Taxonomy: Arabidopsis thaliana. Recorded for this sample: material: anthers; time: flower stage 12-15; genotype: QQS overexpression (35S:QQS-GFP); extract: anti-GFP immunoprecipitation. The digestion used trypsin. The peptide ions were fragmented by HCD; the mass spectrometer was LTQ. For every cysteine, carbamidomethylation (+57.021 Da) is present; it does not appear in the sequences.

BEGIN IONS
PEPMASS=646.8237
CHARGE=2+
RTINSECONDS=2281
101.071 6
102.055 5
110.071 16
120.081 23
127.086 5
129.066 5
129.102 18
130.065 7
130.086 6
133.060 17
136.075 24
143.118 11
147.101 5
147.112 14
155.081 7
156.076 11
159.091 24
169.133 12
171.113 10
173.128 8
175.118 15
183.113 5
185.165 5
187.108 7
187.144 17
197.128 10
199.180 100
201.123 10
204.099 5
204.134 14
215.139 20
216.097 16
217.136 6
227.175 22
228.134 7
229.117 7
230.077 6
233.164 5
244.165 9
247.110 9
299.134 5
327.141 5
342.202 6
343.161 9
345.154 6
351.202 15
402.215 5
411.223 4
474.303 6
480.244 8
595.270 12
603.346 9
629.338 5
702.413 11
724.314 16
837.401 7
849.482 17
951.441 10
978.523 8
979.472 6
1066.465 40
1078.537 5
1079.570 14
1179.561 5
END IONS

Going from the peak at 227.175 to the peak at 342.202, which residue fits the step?
The residue mass of aspartate (D) is 115.027, which matches the gap of 115.027.

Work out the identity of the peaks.
147.11: y1 +K, 204.13: y2 +G, 351.20: y3 +F, 480.24: y4 +E, 595.27: y5 +D, 724.31: y6 +E, 837.40: y7 +L, 951.44: y8 +N, 1066.47: y9 +D, 1179.56: y10 +I, 227.18: b2 +LI, 342.20: b3 +D, 129.10: y1-H2O, 130.09: y1-NH3, 187.11: y2-NH3, 199.18: a2, 343.16: internal IDN, 102.06: immonium E, 120.08: immonium F

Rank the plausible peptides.
* LIDNLEDEFGK (0.99)

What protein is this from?
EH domain-containing protein 1 (EHD1, Q94CF0), residues 474 to 484; it is shared, with other genes numbering 2.